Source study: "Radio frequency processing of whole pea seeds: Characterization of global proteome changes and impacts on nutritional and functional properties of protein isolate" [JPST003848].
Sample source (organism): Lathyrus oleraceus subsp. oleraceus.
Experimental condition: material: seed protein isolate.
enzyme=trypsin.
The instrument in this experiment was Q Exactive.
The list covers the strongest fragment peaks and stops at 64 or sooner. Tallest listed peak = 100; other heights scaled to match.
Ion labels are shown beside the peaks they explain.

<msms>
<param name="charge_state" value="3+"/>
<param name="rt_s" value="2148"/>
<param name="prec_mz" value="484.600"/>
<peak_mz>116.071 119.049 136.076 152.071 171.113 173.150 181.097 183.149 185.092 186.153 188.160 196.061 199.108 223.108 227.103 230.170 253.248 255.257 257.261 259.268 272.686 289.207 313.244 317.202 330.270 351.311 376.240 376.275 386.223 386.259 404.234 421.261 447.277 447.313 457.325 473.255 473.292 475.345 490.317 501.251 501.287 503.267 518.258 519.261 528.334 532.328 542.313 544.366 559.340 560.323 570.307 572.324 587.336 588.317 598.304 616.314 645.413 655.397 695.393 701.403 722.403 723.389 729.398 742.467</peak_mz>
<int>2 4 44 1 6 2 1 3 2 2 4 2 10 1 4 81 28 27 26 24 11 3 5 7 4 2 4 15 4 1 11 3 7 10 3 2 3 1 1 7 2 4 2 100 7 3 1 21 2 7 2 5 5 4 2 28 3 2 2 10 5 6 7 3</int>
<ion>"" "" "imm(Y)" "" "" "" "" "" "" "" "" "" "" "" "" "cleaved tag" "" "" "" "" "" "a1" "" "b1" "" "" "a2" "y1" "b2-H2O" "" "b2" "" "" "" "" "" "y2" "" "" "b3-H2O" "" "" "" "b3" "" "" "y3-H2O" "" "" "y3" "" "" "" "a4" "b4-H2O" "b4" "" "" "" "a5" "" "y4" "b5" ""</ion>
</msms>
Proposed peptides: {"(+229.16)-SSDPIYSN(-17.03)K(+229.16)": "65%"}
Measured neutral mass: 1450.778 Da